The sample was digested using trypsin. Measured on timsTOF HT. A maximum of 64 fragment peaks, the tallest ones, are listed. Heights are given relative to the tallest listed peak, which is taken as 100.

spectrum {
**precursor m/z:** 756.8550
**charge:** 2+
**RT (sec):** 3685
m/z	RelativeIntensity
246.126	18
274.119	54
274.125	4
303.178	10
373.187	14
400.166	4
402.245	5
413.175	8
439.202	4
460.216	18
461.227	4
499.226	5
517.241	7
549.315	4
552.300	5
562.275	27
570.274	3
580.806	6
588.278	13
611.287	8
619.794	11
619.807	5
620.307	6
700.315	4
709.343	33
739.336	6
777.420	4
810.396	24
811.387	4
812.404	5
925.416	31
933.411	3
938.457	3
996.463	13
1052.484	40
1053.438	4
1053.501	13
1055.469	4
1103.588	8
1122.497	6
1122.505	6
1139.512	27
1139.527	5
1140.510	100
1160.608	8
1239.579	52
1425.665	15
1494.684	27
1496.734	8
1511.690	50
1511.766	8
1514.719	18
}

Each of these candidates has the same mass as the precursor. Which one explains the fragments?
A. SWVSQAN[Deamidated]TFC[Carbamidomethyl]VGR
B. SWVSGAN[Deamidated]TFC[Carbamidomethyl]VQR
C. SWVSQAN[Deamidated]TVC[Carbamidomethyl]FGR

B, which is SWVSGAN[Deamidated]TFC[Carbamidomethyl]VQR. In terms of matched b and y ions, the counts are 8 for A, 15 for B and 8 for C.

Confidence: confident, 99%
Labelled peaks: 1140.51: y10, 274.12: b2, 1239.58: y11, 709.34: y5, 925.42: y7, 562.28: y4, 810.40: y6, 246.13: a2, 460.22: b4, 1425.67: y12, 373.19: b3, 588.28: b6, 996.46: y8, 303.18: y2, 611.29: y11-H2O^2, 517.24: b5, 1122.50: y10-H2O, 499.23: b5-H2O, 402.25: y3, 570.27: b6-H2O, 933.41: b9-H2O